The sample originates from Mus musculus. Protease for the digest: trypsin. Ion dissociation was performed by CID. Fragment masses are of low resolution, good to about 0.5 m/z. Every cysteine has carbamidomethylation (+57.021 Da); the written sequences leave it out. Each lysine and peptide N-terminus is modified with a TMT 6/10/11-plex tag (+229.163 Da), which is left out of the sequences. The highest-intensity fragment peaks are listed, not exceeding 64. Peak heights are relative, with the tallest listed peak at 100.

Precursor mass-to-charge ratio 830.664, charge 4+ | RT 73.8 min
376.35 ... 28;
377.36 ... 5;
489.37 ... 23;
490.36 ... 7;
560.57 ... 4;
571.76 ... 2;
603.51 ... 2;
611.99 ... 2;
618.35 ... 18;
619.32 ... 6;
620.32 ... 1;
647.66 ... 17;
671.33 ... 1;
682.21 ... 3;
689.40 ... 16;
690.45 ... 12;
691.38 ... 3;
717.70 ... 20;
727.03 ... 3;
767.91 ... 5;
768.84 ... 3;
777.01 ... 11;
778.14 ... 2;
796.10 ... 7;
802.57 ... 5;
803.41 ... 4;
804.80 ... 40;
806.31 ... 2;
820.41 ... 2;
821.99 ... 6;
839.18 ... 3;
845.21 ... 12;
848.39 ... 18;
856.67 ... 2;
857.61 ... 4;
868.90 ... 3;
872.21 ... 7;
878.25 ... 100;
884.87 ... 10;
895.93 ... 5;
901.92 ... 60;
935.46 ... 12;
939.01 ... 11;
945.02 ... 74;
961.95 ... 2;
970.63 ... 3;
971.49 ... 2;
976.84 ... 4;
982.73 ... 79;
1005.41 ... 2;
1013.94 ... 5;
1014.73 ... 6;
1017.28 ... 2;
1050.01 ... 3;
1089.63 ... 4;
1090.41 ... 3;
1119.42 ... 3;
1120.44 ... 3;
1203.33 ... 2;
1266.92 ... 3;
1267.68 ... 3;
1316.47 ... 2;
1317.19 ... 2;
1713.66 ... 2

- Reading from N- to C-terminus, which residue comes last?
  Residue: lysine (K).

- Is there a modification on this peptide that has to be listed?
  None to report.

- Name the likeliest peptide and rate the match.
  SSQASGMSEQASATCPPRDPEQVAELK, probability 0.99

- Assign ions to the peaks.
  - b7, 878.25
- b17-H2O(2+), 945.02
- y12(2+), 804.80
- y1, 376.35
- y2, 489.37
- y3, 618.35
- y15(3+) or b11(2+), 647.66
- y4, 689.40
- y14(2+), 935.46
- b14(2+), 777.01
- y13(2+), 884.87
- y2 13C, 490.36
- y3 13C, 619.32
- y1 13C, 377.36
- b14-H2O(2+), 767.91
- y16(2+), 1013.94
- b19(2+), 1089.63
- y15(2+), 970.63
- b4, 603.51

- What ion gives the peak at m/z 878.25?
  What appears at m/z 878.25 is b7, namely the first 7 residues (SSQASGM), charge 1+.

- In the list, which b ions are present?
  b4, b7, b14 and b19.

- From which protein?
  General vesicular transport factor p115 (Uso1, Q9Z1Z0), residues 765 to 791.

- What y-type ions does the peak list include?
  y1, y2, y3, y4, y12, y13, y14, y15 and y16.